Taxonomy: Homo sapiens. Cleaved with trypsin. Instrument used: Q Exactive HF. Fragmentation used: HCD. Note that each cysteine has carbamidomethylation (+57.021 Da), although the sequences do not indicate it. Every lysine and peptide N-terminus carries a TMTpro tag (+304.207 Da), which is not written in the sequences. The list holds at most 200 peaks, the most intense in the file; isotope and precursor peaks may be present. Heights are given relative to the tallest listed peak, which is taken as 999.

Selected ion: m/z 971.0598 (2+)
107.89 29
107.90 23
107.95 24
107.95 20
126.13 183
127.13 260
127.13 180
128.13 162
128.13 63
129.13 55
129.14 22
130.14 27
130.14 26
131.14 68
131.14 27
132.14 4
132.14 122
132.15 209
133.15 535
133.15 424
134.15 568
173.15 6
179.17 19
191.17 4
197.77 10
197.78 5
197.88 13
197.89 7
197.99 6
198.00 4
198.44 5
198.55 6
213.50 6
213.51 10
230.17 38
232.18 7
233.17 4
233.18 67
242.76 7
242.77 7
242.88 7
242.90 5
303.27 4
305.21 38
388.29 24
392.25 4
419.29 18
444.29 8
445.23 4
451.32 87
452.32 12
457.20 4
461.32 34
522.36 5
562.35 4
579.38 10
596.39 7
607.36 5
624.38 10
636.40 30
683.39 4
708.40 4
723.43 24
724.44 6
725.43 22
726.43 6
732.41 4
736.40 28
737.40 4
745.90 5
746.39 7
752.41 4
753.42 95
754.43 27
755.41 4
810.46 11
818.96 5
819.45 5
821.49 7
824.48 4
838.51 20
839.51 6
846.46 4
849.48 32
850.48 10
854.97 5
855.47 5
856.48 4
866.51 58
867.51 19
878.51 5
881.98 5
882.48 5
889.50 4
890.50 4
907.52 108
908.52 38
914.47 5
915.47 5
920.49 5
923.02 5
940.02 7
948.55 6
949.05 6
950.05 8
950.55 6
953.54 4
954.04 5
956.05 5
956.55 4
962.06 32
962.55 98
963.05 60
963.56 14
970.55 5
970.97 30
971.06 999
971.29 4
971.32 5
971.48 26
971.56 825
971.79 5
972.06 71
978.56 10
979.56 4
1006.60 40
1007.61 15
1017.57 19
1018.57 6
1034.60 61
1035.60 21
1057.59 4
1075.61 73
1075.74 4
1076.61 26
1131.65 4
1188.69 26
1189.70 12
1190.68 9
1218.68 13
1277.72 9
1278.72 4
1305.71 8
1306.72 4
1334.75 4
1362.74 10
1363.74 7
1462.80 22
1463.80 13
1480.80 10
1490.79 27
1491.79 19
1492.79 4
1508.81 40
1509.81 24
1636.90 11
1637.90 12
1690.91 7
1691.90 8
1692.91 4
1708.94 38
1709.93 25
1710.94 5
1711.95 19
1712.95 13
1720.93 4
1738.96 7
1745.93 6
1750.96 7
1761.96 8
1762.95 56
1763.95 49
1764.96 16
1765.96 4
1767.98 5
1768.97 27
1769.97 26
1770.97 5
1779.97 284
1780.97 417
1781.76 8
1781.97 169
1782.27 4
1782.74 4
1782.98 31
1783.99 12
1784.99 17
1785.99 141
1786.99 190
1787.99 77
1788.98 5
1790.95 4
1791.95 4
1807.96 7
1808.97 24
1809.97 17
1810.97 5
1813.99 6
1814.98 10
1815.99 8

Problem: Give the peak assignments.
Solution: {"126.13": "reporter ion", "127.13": "reporter ion", "127.13": "reporter ion", "128.13": "reporter ion", "128.13": "reporter ion", "129.13": "reporter ion", "129.14": "reporter ion", "130.14": "reporter ion", "130.14": "reporter ion", "131.14": "reporter ion", "131.14": "reporter ion", "132.14": "reporter ion", "132.14": "reporter ion", "132.15": "reporter ion", "133.15": "reporter ion", "133.15": "reporter ion", "134.15": "reporter ion", "305.21": "whole tag", "451.32": "y1", "452.32": "y1 13C", "457.20": "internal PSSGQ", "461.32": "b1", "562.35": "y2-NH3", "579.38": "y2", "596.39": "a2", "607.36": "b2-NH3", "624.38": "b2", "636.40": "y3", "723.43": "y4", "724.44": "y4 13C", "725.43": "a3", "726.43": "a3 13C", "736.40": "b3-NH3", "737.40": "b3-NH3 13C", "745.90": "b11²⁺", "753.42": "b3", "754.43": "b3 13C", "810.46": "y5", "838.51": "a4", "839.51": "a4 13C", "849.48": "b4-NH3", "850.48": "b4-NH3 13C", "866.51": "b4", "867.51": "b4 13C", "889.50": "y6-H2O", "907.52": "y6", "908.52": "y6 13C", "962.06": "parent-H2O²⁺", "962.55": "parent-NH3²⁺", "963.05": "parent-NH3²⁺ 13C", "963.56": "parent-NH3²⁺ 13C2", "971.06": "parent²⁺", "978.56": "y7", "979.56": "y7 13C", "1006.60": "a6", "1007.61": "a6 13C", "1017.57": "b6-NH3", "1018.57": "b6-NH3 13C", "1034.60": "b6", "1035.60": "b6 13C", "1057.59": "y8-H2O", "1075.61": "y8", "1076.61": "y8 13C", "1131.65": "b7", "1188.69": "y9", "1189.70": "y9 13C", "1190.68": "a8", "1218.68": "b8", "1277.72": "a9", "1278.72": "a9 13C", "1305.71": "b9", "1306.72": "b9 13C", "1334.75": "a10", "1362.74": "b10", "1363.74": "b10 13C", "1462.80": "y11-H2O", "1463.80": "y11-H2O 13C", "1480.80": "y11", "1490.79": "b11", "1491.79": "b11 13C", "1492.79": "b11 13C2"}

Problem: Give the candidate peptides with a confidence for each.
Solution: RYELPAPSSGQK
Conf.: secure